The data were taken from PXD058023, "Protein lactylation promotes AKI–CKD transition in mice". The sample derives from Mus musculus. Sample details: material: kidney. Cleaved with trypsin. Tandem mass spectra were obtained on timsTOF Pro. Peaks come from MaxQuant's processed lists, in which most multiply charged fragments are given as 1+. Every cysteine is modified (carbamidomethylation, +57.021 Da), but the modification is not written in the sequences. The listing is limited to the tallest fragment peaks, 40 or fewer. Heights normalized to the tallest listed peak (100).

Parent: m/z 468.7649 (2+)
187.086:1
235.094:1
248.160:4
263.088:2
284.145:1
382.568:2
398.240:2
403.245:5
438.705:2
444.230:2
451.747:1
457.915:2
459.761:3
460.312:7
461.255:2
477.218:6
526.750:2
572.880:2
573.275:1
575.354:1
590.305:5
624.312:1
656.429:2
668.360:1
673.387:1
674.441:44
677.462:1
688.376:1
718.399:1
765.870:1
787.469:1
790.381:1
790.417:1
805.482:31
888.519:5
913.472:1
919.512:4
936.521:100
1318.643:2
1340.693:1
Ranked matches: {"MMK(+86.04)LVTK": 0.90}
Elemental formula: C41H77N9O11S2
Theoretical neutral mass: 935.5184 Da
Matched intensity: 83%
Bonds covered: 6 of 6
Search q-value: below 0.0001
Source protein: Retinoid-inducible serine carboxypeptidase (Scpep1, Q920A5)
Position in protein: 444-450
Organism: Mus musculus
Measured neutral mass: 935.515 Da
Order taken from the database: none
Peak assignments: 235.094 -> a2, 248.160 -> y2, 263.088 -> b2, 403.245 -> y6^2, 459.761 -> precursor-H2O^2, 460.312 -> y4, 477.218 -> b3, 573.275 -> b4-NH3, 590.305 -> b4, 656.429 -> y5-H2O, 674.441 -> y5, 787.469 -> y6-H2O, 790.417 -> b6, 805.482 -> y6, 936.521 -> precursor